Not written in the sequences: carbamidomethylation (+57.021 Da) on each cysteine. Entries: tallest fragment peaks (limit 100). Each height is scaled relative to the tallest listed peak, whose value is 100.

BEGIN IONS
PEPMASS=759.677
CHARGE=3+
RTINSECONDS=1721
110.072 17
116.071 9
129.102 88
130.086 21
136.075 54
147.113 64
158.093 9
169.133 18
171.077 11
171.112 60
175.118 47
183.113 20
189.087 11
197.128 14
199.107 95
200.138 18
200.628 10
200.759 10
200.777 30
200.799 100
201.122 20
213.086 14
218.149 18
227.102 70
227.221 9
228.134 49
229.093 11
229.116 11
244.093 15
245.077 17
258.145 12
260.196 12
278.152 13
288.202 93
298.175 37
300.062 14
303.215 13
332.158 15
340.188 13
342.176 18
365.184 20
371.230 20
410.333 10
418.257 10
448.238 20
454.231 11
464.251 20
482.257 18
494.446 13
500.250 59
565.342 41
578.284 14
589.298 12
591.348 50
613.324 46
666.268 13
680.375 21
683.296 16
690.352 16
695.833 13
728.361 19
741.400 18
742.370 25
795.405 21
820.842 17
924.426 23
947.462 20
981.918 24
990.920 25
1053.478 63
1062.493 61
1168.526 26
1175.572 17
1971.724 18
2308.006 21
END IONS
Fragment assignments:
147.11  y1 +K
303.22  y2 +R
565.34  y4 +VY
680.38  y5 +D
795.41  y6 +D
924.43  y7 +E
1053.48  y8 +E
1168.53  y9 +D
820.84  y13(2+)
199.11  b2 +TP
298.18  b3 +V
129.10  y1-H2O
130.09  y1-NH3
981.92  y16-NH3(2+)
171.11  a2
340.19  int PEI
454.23  int PEIN
683.30  int PEINND
136.08  imm Y
Proposed peptide: TPVPEINNDEDEEDDVYRK
ID confidence: high, 99%
Modified residues: none; Calculated monoisotopic mass: 2276.0081 Da; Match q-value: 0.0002; Source protein: Uncharacterized protein PF11_0207 (100578519, A0A7M7GFK9); Protein positions: 548-566; Observed mass: 2276.009 Da; Order not fixed by the main ion series: T1-P2, P4-I6, N7-E10, V16-Y17
Another precursor seems to contribute: INNLDEQLETEAK/2 at m/z 758.88, with y2 218.15, b2 228.13, b3 342.18, y4 448.24, y8 947.46, y9 1062.49, y10 1175.57

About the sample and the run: organism=Apis mellifera. The study asks why honey bees selected for royal jelly production raise far more queens, focusing on sensory differences in nurse bees. Antennal proteomes of nurse bees from unselected Italian bees and royal jelly bees (3 colonies each) were compared by label-free quantification. Enzymatic digestion was performed using trypsin. Acquired on Q Exactive.